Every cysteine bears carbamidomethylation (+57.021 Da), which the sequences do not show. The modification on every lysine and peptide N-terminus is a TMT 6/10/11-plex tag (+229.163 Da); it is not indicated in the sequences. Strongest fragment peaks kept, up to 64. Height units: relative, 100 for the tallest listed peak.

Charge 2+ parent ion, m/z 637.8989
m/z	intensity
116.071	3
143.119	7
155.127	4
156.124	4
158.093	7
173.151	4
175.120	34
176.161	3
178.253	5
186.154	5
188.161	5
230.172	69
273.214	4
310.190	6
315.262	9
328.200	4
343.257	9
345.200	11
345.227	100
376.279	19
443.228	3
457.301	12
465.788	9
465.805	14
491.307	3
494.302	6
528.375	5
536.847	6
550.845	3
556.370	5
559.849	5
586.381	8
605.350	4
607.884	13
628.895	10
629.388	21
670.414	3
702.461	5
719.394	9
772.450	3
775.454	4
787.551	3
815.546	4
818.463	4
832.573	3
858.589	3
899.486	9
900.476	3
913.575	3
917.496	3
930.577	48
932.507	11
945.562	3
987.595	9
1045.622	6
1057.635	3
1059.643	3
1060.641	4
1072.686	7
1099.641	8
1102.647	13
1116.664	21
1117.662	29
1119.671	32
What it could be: {"DKLDGIR": "99%"}
Modifications: only the fixed ones
Explained intensity: 53%
Species: Desulfitobacterium hafniense
Precursor neutral mass: 1273.783 Da
Stretches of unproven order: none
Ions assigned: 158.093 is y1-NH3 | 175.120 is y1 | 230.172 is tag ion | 328.200 is y3-NH3 | 345.200 is b1 | 345.227 is y3 | 443.228 is y4-NH3 | 465.788 is b4++ | 465.805 is y6++ | 494.302 is b5++ | 550.845 is b6++ | 586.381 is internal KLD | 628.895 is precursor-H2O++ | 629.388 is precursor-NH3++ | 702.461 is b2 | 787.551 is a3 | 815.546 is b3 | 913.575 is y6-NH3 | 930.577 is b4 | 987.595 is b5

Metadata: The sample originates from Desulfitobacterium hafniense DCB-2. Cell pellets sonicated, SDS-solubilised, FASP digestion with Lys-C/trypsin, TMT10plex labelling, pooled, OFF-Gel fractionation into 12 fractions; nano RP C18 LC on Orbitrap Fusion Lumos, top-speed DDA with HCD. Enzyme used for proteolysis: trypsin. The mass spectrometer used was Orbitrap Fusion Lumos, with HCD as the fragmentation method.